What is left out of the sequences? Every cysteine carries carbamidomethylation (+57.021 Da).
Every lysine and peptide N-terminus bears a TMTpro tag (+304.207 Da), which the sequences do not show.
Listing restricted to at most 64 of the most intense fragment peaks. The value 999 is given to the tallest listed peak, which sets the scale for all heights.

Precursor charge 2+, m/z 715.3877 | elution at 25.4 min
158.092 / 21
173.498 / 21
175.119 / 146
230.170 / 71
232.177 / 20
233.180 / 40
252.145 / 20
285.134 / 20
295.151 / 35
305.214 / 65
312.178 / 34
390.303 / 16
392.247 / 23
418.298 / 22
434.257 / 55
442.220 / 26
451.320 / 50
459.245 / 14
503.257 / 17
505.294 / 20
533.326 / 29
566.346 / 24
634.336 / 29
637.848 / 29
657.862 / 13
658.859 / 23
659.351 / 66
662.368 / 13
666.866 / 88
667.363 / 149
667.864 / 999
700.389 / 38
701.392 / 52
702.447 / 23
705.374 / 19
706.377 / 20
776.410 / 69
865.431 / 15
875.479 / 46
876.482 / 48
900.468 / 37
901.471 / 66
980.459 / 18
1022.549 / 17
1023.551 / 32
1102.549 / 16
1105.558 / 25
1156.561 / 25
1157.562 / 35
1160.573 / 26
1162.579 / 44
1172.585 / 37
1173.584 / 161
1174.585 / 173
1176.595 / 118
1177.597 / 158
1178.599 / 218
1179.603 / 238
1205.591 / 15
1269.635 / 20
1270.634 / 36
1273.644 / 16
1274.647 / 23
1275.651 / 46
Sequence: LDESDDK
Probability: 0.90
Not ruled out: none
Modified residues: only the fixed ones
Calculated mass: 1428.7593 Da
Intensity explained: 6%
Backbone bonds with an ion: 5 of 6
Protein match: PTPRF interacting protein alpha 2 (Ppfia2, A0A8I6AM56)
Taxon: Rattus norvegicus
Measured neutral mass: 1428.761 Da
Order not shown by the fragments: S4-D5
Fragment assignments: 305.214 whole tag; 451.320 y1; 533.326 b2; 566.346 y2; 418.298 b1; 706.377 parent-H2O^2+; 390.303 a1; 662.368 b3

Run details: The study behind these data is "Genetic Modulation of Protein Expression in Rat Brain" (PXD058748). In terms of species, the sample is from Rattus norvegicus. Sample conditions: material: whole brain. Peptides were generated by digestion with trypsin. Measured on Orbitrap Fusion (HCD).